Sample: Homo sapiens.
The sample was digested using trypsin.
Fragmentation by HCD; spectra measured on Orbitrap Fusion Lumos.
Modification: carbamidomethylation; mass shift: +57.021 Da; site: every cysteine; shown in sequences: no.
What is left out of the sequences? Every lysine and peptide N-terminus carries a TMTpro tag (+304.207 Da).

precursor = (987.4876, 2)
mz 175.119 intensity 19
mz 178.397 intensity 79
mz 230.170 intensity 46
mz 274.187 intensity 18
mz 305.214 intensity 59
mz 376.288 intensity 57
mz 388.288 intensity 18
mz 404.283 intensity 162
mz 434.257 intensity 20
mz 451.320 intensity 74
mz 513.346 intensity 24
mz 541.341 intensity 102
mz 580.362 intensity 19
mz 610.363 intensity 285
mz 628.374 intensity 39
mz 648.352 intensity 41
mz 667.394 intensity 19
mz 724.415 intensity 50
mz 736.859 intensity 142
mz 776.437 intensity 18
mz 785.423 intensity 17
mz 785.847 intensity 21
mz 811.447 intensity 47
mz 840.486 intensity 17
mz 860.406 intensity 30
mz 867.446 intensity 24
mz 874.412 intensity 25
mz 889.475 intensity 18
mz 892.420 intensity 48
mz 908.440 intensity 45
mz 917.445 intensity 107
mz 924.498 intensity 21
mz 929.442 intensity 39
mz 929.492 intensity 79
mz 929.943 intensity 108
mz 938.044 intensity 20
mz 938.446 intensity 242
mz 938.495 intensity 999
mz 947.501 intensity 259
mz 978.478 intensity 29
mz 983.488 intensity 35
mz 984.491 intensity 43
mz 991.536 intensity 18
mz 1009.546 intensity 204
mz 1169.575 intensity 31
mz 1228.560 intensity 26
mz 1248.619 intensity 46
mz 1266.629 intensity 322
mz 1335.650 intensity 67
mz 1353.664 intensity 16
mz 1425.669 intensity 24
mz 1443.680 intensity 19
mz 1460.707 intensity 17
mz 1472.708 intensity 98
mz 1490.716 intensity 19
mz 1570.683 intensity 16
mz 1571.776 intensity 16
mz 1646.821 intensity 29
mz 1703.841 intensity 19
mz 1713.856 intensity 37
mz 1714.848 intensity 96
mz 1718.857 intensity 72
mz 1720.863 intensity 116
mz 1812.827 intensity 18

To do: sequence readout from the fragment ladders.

The neutral mass is 1972.961 Da for the 2+ precursor at m/z 987.4876.

y ladder as read from the C-terminus, with water plus a proton (19.018) as the base:
y1 451.320: +432.302 = K(+304.21)
y2 580.362: +129.042 = E
y3 667.394: +87.032 = S
y4 724.415: +57.021 = G
y5 811.447: +87.032 = S
y7 1009.546: +198.099 = maybe P + T; order not shown
y8 1169.575: +160.029 = C(+57.02)
y9 1266.629: +97.054 = P
y? 1570.683: +304.054 = an unresolved gap
Step from the last y ion to MH+: 403.28 = V with the terminal +304.21

From a start of one proton (1.007), the b ions read from the N-terminal end:
b1 404.283: +403.276 = V with the terminal +304.21
b2 541.341: +137.058 = H

Joining the ladders at b 541.341 and y 1266.629: 167.01 = S(+79.97)

From these steps alone: VHS[Phospho]PC[gap 198.099]SGSEK.

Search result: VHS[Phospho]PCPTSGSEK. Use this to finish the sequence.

PT weighs 198.100, for the gap of 198.099.
Total: 1972.957 Da calculated, 1972.961 Da from the precursor.

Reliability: 99%
Annotation: {"305.21": "intact tag", "376.29": "a_1", "404.28": "b_1", "451.32": "y_1", "513.35": "a_2", "541.34": "b_2", "580.36": "y_2", "610.36": "b_3-H3PO4", "667.39": "y_3", "724.42": "y_4", "736.86": "y_11-H3PO4++", "785.85": "y_11++", "811.45": "y_5", "867.45": "b_5-H3PO4", "938.50": "prec-H3PO4++", "978.48": "prec-H2O++", "991.54": "y_7-H2O", "1009.55": "y_7", "1169.58": "y_8", "1248.62": "y_9-H2O", "1266.63": "y_9", "1335.65": "y_10-H3PO4", "1425.67": "b_11-H3PO4", "1472.71": "y_11-H3PO4", "1570.68": "y_11"}